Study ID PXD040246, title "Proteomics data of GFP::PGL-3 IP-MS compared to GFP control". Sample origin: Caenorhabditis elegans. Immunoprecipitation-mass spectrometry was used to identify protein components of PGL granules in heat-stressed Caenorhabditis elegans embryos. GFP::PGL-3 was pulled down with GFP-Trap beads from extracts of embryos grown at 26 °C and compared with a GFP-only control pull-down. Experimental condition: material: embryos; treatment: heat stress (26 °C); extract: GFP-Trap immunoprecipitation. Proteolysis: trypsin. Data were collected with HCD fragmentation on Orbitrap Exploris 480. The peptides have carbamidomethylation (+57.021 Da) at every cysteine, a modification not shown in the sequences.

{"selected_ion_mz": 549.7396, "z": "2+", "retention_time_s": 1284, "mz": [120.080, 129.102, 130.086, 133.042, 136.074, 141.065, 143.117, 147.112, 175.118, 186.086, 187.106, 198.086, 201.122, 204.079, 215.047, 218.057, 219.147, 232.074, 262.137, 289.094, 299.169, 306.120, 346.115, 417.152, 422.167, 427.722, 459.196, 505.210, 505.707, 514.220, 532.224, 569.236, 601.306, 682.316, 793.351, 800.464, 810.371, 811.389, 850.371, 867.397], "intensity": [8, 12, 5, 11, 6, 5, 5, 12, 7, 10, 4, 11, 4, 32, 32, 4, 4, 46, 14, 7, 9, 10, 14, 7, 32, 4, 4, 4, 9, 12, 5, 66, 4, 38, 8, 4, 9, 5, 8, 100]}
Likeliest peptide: ACGQIFCDK
Assignment confidence: 99%
Modifications: only the fixed ones
Calculated mass: 1097.4634 Da
Explained intensity: 82%
Cleavages seen: 8 of 8
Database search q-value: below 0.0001
Neutral mass: 1097.465 Da
Order not shown by the fragments: none
Annotated peaks:
- immonium F, 120.080
- y1-18, 129.102
- y1-17, 130.086
- immonium C(cam), 133.042
- y1, 147.112
- internal GQ, 186.086
- a2, 204.079
- internal CG, 218.057
- b2, 232.074
- y2, 262.137
- b3, 289.094
- internal GQI, 299.169
- internal CGQ, 346.115
- b4, 417.152
- y3, 422.167
- internal CGQI, 459.196
- y8-18^2, 505.210
- y8-17^2, 505.707
- y8^2, 514.220
- y4, 569.236
- y5, 682.316
- y6-17, 793.351
- y6, 810.371
- y7-17, 850.371
- y7, 867.397